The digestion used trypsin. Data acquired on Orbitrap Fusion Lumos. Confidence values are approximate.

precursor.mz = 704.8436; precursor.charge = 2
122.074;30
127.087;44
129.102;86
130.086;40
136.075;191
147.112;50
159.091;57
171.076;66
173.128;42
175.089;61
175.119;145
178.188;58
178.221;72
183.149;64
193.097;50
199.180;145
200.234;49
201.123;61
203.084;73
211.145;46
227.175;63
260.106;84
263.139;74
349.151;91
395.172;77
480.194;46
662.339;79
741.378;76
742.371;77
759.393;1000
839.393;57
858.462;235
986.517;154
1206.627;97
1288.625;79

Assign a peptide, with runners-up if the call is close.
AMGYQVPPFGWR - 99%

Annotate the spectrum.
136.075  Y immonium
159.091  W immonium
175.089  a2+
175.119  y1+
203.084  b2+
260.106  b3+
349.151  int(GYQ)
480.194  int(MGYQ)
662.339  y5+
742.371  y6-NH3+
759.393  y6+
858.462  y7+
986.517  y8+

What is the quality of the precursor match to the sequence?
The calculated m/z equals 704.8452; accordingly, the error equals -2.2 ppm.

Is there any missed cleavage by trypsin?
No site was missed.

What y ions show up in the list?
y1, y5, y6, y7 and y8.

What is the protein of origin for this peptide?
Non-lysosomal glucosylceramidase (GBA2, Q9HCG7), residues 76 to 87.